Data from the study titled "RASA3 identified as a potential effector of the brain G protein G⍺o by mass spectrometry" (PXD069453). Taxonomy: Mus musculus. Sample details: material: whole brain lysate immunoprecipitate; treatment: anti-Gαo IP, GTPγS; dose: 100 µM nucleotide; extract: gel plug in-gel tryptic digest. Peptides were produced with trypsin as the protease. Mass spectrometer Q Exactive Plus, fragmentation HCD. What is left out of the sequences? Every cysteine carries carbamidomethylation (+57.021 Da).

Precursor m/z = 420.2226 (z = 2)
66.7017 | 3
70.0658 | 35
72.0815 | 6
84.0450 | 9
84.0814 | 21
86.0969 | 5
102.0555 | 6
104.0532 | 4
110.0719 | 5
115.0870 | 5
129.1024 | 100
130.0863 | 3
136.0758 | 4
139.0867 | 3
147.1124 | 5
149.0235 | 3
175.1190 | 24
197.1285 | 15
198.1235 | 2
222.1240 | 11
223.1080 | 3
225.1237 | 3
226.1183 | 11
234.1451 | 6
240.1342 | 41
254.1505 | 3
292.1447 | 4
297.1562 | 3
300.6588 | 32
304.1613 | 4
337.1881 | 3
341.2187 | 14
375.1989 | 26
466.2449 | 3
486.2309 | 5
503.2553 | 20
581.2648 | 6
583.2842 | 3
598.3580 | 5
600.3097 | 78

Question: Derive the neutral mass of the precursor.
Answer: 838.431 Da, which is the difference m/z − 1.00728 multiplied by 2.

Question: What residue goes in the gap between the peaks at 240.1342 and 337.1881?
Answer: Observed 97.0539, residue mass 97.0528, matched to proline (P).

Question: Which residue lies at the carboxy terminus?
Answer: Arginine, i.e. R.

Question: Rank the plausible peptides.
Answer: [Gln->pyro-Glu]-QKPQAER, 0.99

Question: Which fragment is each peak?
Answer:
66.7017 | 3 ?
70.0658 | 35 imm(P)
72.0815 | 6 ?
84.0450 | 9 a1
84.0814 | 21 imm(K-NH3)
86.0969 | 5 ?
102.0555 | 6 imm(E)
104.0532 | 4 ?
110.0719 | 5 ?
115.0870 | 5 ?
129.1024 | 100 ?
130.0863 | 3 ?
136.0758 | 4 ?
139.0867 | 3 ?
147.1124 | 5 ?
149.0235 | 3 ?
175.1190 | 24 y1
197.1285 | 15 ?
198.1235 | 2 int(PQ-CO)
222.1240 | 11 b2-H2O
223.1080 | 3 b2-NH3
225.1237 | 3 ?
226.1183 | 11 int(PQ)
234.1451 | 6 ?
240.1342 | 41 b2
254.1505 | 3 ?
292.1447 | 4 y5-NH3++
297.1562 | 3 int(PQA)
300.6588 | 32 y5++
304.1613 | 4 y2
337.1881 | 3 b3
341.2187 | 14 ?
375.1989 | 26 y3
466.2449 | 3 ?
486.2309 | 5 y4-NH3
503.2553 | 20 y4
581.2648 | 6 ?
583.2842 | 3 y5-NH3
598.3580 | 5 ?
600.3097 | 78 y5